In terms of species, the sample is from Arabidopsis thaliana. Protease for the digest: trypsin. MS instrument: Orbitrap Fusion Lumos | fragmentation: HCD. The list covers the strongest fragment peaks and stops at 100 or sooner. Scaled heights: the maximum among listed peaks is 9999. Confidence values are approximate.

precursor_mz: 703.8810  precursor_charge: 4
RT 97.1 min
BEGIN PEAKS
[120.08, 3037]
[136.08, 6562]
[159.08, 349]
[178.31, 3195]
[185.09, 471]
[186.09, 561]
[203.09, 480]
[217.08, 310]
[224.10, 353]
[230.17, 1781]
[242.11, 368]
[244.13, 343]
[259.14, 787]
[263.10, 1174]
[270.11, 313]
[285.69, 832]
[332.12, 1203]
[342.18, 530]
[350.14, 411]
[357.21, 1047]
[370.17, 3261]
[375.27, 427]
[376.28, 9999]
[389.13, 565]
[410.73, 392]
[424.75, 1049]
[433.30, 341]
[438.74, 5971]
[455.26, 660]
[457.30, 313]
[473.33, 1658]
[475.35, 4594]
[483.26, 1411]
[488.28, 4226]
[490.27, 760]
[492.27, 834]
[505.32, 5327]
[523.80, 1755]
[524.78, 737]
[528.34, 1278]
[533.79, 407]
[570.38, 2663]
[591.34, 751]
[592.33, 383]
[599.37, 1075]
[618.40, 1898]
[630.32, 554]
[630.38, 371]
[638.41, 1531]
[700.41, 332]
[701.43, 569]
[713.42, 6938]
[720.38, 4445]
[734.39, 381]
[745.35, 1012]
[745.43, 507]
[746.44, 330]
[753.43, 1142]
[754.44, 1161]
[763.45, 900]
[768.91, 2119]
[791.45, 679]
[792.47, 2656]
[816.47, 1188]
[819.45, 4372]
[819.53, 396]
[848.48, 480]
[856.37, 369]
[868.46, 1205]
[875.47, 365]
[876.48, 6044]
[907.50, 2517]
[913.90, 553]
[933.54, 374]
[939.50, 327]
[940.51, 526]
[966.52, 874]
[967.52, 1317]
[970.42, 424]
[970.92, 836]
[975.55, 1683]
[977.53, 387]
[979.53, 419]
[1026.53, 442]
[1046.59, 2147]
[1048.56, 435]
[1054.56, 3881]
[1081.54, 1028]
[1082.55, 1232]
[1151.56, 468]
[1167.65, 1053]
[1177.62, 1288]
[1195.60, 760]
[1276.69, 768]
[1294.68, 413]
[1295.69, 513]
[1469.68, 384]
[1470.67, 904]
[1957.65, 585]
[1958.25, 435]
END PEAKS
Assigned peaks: 120.08 imm. F, 136.08 imm. Y, 185.09 int(PS), 186.09 int(AN), 203.09 int(AM), 224.10 int(PSG-H2O), 230.17 tag ion, 242.11 int(PSG), 263.10 int(FD), 332.12 int(FDS-H2O), 350.14 int(FDS), 370.17 int(PSGQ), 376.28 y(1), 457.30 b(2), 483.26 int(PSGQI), 505.32 y(2), 528.34 b(3), 599.37 b(4), 618.40 y(3), 630.32 int(PSGQIF), 713.42 b(5), 720.38 y(11)++, 768.91 y(12)++, 792.47 y(5), 848.48 a(6), 876.48 b(6), 907.50 y(6), 975.55 b(7), 1046.59 b(8), 1054.56 y(7), 1167.65 y(8), 1177.62 b(9), 1276.69 b(10)
Ranking: {"(tmt)-QVAANYVAMVPSGQIFDSSLEK(tmt)": "very strong, 99%"}
Molecular formula: C120[13C]8H204N28[15N]2O38S
Calculated mass: 2811.4883 Da
Precursor mass error: +2.4 ppm
Matched intensity: 54%
Bond coverage: 17 of 21
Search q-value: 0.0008
Precursor neutral mass: 2811.495 Da
Specificity: one end was not made by the enzyme
Residues the ladder does not order: Q1-V2, S12-Q14